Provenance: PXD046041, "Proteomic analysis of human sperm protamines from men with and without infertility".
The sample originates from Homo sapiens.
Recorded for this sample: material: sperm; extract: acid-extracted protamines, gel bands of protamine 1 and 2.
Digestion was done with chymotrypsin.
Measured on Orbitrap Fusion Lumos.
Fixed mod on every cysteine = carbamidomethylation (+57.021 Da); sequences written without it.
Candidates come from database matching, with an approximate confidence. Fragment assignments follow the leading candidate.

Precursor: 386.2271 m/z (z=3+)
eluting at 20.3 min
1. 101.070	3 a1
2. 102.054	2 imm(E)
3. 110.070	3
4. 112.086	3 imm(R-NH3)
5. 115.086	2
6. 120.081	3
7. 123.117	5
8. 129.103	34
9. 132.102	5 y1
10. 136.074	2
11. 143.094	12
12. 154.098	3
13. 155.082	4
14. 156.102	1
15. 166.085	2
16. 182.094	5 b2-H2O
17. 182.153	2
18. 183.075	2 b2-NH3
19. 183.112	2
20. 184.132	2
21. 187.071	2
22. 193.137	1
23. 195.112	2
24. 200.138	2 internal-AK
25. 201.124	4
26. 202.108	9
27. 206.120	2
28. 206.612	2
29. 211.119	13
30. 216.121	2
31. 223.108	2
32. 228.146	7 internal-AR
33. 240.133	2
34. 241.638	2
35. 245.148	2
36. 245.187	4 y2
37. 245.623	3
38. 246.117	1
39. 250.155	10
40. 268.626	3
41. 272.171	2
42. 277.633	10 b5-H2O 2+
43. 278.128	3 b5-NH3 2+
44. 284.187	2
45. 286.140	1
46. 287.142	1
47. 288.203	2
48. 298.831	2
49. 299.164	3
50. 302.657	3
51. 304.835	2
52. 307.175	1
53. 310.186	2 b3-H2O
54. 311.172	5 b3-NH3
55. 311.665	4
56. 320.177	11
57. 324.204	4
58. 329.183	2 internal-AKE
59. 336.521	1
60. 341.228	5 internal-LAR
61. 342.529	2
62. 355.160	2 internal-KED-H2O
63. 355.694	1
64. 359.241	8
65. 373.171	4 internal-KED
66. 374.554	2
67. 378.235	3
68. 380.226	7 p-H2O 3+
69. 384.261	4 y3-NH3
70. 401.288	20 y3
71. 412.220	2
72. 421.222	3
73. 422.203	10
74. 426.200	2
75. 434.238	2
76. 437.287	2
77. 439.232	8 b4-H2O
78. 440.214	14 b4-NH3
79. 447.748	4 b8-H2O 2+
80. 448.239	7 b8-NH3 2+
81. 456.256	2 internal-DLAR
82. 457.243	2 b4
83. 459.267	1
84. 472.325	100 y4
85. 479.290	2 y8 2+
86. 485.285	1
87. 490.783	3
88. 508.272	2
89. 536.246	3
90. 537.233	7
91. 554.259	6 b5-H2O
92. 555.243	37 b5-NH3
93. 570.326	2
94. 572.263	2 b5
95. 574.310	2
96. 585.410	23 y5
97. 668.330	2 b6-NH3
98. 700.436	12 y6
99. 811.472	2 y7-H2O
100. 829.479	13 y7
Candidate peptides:
- QAKEDLARLL	99%
PTMs: none; Matched intensity: 59%; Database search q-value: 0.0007; Termini: one end was not made by the enzyme; Stretches of unproven order: Q1-A2